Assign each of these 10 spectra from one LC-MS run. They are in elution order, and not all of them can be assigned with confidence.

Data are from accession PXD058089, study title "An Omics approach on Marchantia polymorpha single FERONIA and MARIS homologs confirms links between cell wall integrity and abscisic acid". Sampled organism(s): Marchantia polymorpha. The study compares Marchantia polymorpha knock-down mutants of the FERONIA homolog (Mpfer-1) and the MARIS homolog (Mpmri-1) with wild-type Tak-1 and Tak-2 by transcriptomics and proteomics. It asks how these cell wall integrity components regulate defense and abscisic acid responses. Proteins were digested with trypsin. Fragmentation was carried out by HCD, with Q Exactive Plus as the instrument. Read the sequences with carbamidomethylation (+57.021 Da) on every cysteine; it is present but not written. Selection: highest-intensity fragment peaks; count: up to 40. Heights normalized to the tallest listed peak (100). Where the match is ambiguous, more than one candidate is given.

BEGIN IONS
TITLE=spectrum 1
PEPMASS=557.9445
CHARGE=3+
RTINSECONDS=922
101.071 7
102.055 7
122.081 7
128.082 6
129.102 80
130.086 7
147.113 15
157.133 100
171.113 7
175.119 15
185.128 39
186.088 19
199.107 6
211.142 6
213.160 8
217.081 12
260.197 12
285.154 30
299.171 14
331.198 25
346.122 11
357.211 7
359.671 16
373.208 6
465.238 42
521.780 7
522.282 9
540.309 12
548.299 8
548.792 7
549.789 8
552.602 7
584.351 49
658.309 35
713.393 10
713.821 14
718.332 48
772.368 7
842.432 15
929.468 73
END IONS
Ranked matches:
  KVEPEGDAKPEETSR	fairly high, 90%
Peak labels: y6 at 718.332, y12 2+ at 658.309, y6 2+ at 359.671, y1 at 175.119, y13-H2O 2+ at 713.821, y14 2+ at 772.368, immonium E at 102.055, b3 at 357.211, b2-NH3 at 211.142

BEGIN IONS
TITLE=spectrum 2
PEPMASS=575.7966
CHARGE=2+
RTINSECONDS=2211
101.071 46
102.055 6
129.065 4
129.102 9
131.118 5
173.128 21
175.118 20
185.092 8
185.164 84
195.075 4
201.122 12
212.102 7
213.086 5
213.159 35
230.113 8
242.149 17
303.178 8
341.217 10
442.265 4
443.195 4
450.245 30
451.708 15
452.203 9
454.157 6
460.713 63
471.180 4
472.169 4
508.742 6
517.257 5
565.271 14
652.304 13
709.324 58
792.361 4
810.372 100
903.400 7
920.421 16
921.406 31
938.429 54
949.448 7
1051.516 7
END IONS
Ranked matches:
  VLQTGSDFQR	high, 99%
Peak labels: y7 at 810.372, a2 at 185.164, y8-H2O 2+ at 460.713, y6 at 709.324, y8 at 938.429, immonium Q at 101.071, b2 at 213.159, y8-NH3 at 921.406, y3 at 450.245, y1 at 175.118, internal LQ at 242.149, y8-H2O at 920.421, y4 at 565.271, y5 at 652.304, b3 at 341.217, internal QT at 230.113, y2 at 303.178, internal QT-H2O at 212.102, y9 at 1051.516, y9-H2O 2+ at 517.257, y7-H2O at 792.361, b4 at 442.265

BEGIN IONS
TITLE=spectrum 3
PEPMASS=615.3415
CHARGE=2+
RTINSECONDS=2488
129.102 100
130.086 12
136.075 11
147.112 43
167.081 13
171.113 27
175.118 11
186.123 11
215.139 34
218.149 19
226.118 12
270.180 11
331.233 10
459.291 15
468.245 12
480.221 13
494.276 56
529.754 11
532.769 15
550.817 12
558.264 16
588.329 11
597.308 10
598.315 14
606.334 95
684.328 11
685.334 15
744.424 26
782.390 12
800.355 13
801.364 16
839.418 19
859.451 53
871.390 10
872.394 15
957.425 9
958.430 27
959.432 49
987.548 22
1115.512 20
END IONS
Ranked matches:
  EIKDGVEGALAK	high, 99%
Peak labels: y1-H2O at 129.102, p-H2O 2+ at 606.334, y10 2+ at 494.276, y9 at 859.451, y1 at 147.112, a2 at 215.139, y8 at 744.424, y10 at 987.548, y2 at 218.149, y5 at 459.291, y1-NH3 at 130.086, y11 2+ at 550.817, b4-H2O at 468.245, y6 at 588.329, y3 at 331.233

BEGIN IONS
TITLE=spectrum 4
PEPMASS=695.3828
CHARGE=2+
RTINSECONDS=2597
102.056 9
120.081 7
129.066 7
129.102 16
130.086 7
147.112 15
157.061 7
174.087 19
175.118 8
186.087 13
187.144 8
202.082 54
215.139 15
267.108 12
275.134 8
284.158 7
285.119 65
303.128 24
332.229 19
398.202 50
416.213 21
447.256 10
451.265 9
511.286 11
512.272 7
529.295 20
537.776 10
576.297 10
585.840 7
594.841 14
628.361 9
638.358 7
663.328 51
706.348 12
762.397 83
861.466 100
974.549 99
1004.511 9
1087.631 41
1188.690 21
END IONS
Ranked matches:
  NSTLLVVSEDGKK	high, 99%
Peak labels: y8 at 861.466, y9 at 974.549, y7 at 762.397, b3-H2O at 285.119, b2 at 202.082, y6 at 663.328, b4-H2O at 398.202, y10 at 1087.631, b3 at 303.128, b4 at 416.213, y11 at 1188.690, b5 at 529.295, a2 at 174.087, y3 at 332.229, y1-H2O at 129.102, internal TL at 215.139, y1 at 147.112, y11 2+ at 594.841, b5-H2O at 511.286, y4 at 447.256, y5 at 576.297, b6 at 628.361, immonium E at 102.056, a3 at 275.134, internal TL-CO at 187.144, b5-NH3 at 512.272, y11-H2O 2+ at 585.840, y1-NH3 at 130.086, y12 2+ at 638.358

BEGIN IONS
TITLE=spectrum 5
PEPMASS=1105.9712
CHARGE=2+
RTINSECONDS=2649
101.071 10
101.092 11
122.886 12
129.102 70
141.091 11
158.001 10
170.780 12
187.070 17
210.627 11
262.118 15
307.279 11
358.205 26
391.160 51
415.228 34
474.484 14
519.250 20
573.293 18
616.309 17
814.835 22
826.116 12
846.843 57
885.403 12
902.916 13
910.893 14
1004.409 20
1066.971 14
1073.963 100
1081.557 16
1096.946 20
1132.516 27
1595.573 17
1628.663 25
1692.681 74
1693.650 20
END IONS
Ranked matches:
  GFGEKPPGDDDM[Oxidation]GMSTSAGPGGK	low, 50%
  GFGEKPPGDDDMGM[Oxidation]STSAGPGGK	low, 40%
Peak labels (first sequence): p-CH4SO 2+ at 1073.963, y18 at 1692.681, y1-H2O at 129.102, y18 2+ at 846.843, b4 at 391.160, y5 at 415.228, y4 at 358.205, p-H2O 2+ at 1096.946, b21 2+ at 1004.409, b5 at 519.250, y7 at 573.293, b6 at 616.309, internal GE at 187.070, b3 at 262.118, y19 2+ at 910.893, b9 at 885.403

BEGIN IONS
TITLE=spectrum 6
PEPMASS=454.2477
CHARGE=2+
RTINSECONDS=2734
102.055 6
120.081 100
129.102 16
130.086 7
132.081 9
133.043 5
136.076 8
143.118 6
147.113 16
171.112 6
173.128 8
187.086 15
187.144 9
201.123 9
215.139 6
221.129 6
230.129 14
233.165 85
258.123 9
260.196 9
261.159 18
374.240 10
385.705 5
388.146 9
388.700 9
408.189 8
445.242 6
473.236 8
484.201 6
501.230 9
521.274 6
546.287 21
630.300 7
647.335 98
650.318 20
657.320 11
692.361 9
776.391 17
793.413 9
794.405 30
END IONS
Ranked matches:
  LFTGDNLK	high, 99%
Peak labels: immonium F at 120.081, y6 at 647.335, a2 at 233.165, y7 at 794.405, y5 at 546.287, b2 at 261.159, y7-H2O at 776.391, y1-H2O at 129.102, y1 at 147.113, y3 at 374.240, y7-H2O 2+ at 388.700, internal TGDN at 388.146, y2 at 260.196, y1-NH3 at 130.086, p-H2O 2+ at 445.242

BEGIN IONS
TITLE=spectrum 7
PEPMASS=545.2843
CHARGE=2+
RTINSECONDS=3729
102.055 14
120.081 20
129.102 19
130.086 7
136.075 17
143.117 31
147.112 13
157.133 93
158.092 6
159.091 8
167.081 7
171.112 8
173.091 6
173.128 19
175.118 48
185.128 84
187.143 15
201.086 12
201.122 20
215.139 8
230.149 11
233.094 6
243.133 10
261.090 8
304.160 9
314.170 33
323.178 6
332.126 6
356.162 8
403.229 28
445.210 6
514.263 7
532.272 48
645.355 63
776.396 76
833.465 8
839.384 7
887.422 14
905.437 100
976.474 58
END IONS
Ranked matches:
  LAEMLEVER	high, 99%
Peak labels: y7 at 905.437, a2 at 157.133, b2 at 185.128, y6 at 776.396, y5 at 645.355, y8 at 976.474, y4 at 532.272, y1 at 175.118, b3 at 314.170, y3 at 403.229, y7-H2O at 887.422, immonium E at 102.055, internal AE at 201.086, internal LE at 243.133, y2 at 304.160, internal LE-CO at 215.139, internal EM at 261.090, y4-H2O at 514.263, y5 2+ at 323.178, internal AEM at 332.126, b4 at 445.210, y1-NH3 at 158.092, internal AE-CO at 173.091, internal EM-CO at 233.094

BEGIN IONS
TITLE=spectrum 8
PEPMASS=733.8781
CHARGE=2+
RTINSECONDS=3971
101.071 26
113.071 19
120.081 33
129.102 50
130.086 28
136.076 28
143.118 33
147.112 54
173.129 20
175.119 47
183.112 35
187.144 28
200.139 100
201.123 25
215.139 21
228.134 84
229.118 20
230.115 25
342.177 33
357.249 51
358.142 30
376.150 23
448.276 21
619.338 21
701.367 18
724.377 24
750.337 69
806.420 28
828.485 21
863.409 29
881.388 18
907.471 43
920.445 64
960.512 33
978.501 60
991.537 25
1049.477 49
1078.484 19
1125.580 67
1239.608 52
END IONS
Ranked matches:
  NLNFATTQESLTK	high, 99%
Peak labels: a2 at 200.139, b2 at 228.134, y10 at 1125.580, y9 at 978.501, y1 at 147.112, y11 at 1239.608, y1-H2O at 129.102, y8 at 907.471, internal SL-H2O at 183.112, y9-H2O at 960.512, immonium F at 120.081, b3 at 342.177, internal LT-CO at 187.144, y7 at 806.420, y1-NH3 at 130.086, immonium Q at 101.071, internal SL at 201.123, internal TQ at 230.115, internal LT at 215.139, y4 at 448.276, internal SL-CO at 173.129

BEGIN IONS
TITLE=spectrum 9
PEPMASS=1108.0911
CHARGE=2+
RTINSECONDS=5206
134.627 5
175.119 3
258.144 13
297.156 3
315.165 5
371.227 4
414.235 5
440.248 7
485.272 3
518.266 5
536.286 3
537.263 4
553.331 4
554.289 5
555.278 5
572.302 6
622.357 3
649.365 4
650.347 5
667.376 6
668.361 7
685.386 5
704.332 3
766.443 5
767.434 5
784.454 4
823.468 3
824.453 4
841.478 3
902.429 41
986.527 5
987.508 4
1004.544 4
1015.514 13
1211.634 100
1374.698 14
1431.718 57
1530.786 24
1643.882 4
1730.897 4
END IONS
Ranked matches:
  SAVLNSLVGYPVLPTGENGATR	high, 99%
Peak labels: y12 at 1211.634, y14 at 1431.718, y9 at 902.429, y15 at 1530.786, y13 at 1374.698, y10 at 1015.514, b3 at 258.144, b7-NH3 at 668.361, b7-H2O at 667.376, b6 at 572.302, b6-H2O at 554.289, b6-NH3 at 555.278, b7 at 685.386, internal LNS at 315.165, b8-NH3 at 767.434, y5 at 518.266, internal VLNS at 414.235, b8-H2O at 766.443, b10-H2O at 986.527, b8 at 784.454, y17 at 1730.897, b4 at 371.227, y16 at 1643.882, b10 at 1004.544, b10-NH3 at 987.508, b9-NH3 at 824.453, b9-H2O at 823.468, b5 at 485.272, y1 at 175.119, b9 at 841.478, internal LNS-H2O at 297.156, y7 at 704.332

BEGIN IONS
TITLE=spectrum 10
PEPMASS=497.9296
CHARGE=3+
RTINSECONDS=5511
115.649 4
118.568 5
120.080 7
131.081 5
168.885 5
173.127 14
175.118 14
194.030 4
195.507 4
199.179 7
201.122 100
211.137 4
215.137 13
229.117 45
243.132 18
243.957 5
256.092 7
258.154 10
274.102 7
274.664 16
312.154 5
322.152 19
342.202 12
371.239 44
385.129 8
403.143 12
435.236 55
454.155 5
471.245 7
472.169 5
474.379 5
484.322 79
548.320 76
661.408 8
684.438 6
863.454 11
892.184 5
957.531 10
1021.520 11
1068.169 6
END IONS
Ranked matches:
  DLIESADSILLM[Oxidation]R	high, 99%
Peak labels: a2 at 201.122, y4-CH4SO at 484.322, y4 at 548.320, y3 at 435.236, b2 at 229.117, y3-CH4SO at 371.239, y2 at 322.152, internal IE at 243.132, y4 2+ at 274.664, y1 at 175.118, internal IE-CO at 215.137, b3 at 342.202, internal ESAD at 403.143, y7 at 863.454, y9 at 1021.520, y9-CH4SO at 957.531, y2-CH4SO at 258.154, y5 at 661.408, b4 at 471.245, internal SAD at 274.102, internal SAD-H2O at 256.092, y6-CH4SO at 684.438